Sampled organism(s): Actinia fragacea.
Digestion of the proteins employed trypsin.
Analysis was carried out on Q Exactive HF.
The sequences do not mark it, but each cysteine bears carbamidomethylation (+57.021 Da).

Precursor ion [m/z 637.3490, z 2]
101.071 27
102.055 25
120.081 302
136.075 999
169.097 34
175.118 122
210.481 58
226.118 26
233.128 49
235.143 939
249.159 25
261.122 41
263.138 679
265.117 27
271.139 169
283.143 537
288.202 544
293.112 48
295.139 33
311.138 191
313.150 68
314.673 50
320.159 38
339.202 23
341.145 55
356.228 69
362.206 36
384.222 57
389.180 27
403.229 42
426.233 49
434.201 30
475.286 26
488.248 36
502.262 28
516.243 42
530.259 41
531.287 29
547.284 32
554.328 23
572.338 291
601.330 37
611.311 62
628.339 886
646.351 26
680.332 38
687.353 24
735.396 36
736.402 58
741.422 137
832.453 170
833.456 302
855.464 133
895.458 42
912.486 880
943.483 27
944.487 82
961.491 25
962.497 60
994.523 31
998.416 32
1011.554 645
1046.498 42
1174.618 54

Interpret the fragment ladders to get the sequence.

The precursor ion at m/z 637.3490 carries charge 2+, so its neutral mass is 1272.683 Da.

y ladder from the C-terminus, baseline water + proton = 19.018:
y1 175.118: +156.100 = R
y2 288.202: +113.084 = L/I
y3 403.229: +115.027 = D
y4 531.287: +128.058 = Q
y5 628.339: +97.052 = P
y6 741.422: +113.083 = L/I
y7 855.464: +114.042 = N
y8 912.486: +57.022 = G
y9 1011.554: +99.068 = V
y10 1174.618: +163.064 = Y
Difference between MH+ and the last y ion: 99.07 = V

The b series goes from the N-terminus, and its starting value is a proton (1.007):
b2 263.138: +262.131 = perhaps V + Y (order unknown)
b3 362.206: +99.068 = V
b ion 646.351: +284.145 = perhaps F + H, or Q + R (order unknown)

The match is the peptide VYVGNLPQDIR. Its calculated mass is 1272.683 Da. These steps cannot tell L from I.

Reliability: secure
Labelled peaks: 136.08 = imm(Y) | 235.14 = a2 | 628.34 = y5 | 912.49 = y8 | 263.14 = b2 | 1011.55 = y9 | 288.20 = y2 | 271.14 = int VGN | 741.42 = y6 | 855.46 = y7 | 175.12 = y1 | 611.31 = y5-NH3 | 384.22 = int VGNL | 341.15 = int PQD | 1174.62 = y10 | 314.67 = y5^2 | 403.23 = y3 | 516.24 = b5-NH3 | 895.46 = y8-NH3 | 320.16 = int YVG | 362.21 = b3 | 994.52 = y9-NH3 | 434.20 = int YVGN | 531.29 = y4 | 101.07 = imm(Q) | 226.12 = int PQ | 646.35 = b6 | 339.20 = int LPQ
Looks chimeric with: FYEPYPSQLK/2 at m/z 636.32, with 311.14 = b2 | 475.29 = y4 | 572.34 = y5 | 735.40 = y6 | 832.45 = y7 | 961.49 = y8